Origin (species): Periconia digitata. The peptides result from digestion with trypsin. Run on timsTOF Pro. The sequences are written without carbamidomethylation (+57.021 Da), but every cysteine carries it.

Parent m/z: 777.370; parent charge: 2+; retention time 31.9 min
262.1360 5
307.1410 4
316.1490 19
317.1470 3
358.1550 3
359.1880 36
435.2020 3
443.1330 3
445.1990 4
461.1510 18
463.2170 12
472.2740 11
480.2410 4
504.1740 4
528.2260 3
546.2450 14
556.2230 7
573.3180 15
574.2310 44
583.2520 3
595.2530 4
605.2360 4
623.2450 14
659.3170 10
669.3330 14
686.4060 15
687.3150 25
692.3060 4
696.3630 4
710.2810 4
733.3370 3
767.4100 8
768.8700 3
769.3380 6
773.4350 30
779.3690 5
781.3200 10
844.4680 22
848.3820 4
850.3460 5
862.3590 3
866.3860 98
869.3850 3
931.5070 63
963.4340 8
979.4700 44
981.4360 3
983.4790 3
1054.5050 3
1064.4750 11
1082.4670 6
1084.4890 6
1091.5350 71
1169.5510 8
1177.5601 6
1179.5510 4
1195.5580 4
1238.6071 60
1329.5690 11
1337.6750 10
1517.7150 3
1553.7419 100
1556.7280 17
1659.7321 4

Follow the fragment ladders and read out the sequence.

Precursor at m/z 777.370 and 2+, hence neutral mass 1552.725 Da.

y ions: C-terminus first, starting mass water plus a proton (19.018):
y2 262.1360: +243.1182 = maybe D + K, or G + W, or R + S; order not shown
y3 359.1880: +97.0520 = P
y4 472.2740: +113.0860 = L/I
y5 573.3180: +101.0440 = T
y6 686.4060: +113.0880 = L/I
y7 773.4350: +87.0290 = S
y8 844.4680: +71.0330 = A
y9 931.5070: +87.0390 = S
y10 1091.5350: +160.0280 = C(+57.02)
y11 1238.6071: +147.0721 = F
y12 1337.6750: +99.0679 = V
Final y -> MH+: 216.06 = maybe D + T, or E + S; order not shown

b series read N-terminus first; origin at a proton (1.007):
b? 316.1490: +315.1417 = maybe E + W; order not shown
b? 463.2170: +147.0680 = F
b? 623.2450: +160.0280 = C(+57.02)
b? 710.2810: +87.0360 = S
b? 781.3200: +71.0390 = A
b? 981.4360: +200.1160 = maybe L/I + S, or T + V; order not shown
b? 1082.4670: +101.0310 = T
b? 1195.5580: +113.0910 = L/I
Gap between the last b ion and the whole peptide (MH+, less water): 340.16 = an unread stretch

Partial sequence: [216.06 Da]VFCSASLTLP[243.1182 Da]. L is written for L/I.

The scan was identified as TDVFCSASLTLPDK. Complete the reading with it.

The gap of 216.06 is TD, calculated 216.075.
The gap of 243.1182 is DK, calculated 243.122.
Calculated mass 1552.744 Da; observed 1552.725 Da.

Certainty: 0.99
Peak assignments:
y2	262.14
b3	316.15
y3	359.19
b4-18	445.20
b4	463.22
y4	472.27
y5	573.32
a5	595.25
b5-18	605.24
b5	623.25
y12^2	669.33
y6	686.41
b6	710.28
p-17^2	768.87
y7	773.44
b7	781.32
y8	844.47
b8-18	850.35
y9	931.51
b9-18	963.43
b9	981.44
b10-18	1064.48
b10	1082.47
y10	1091.54
b11-18	1177.56
b11	1195.56
y11	1238.61
y12	1337.68
p	1553.74
Probably mixed in: TDDEIIPDAFDSSK, charge 2, m/z 776.84; its peaks: b4 461.15, b5 574.23, b6 687.32, y8 866.39, y9 979.47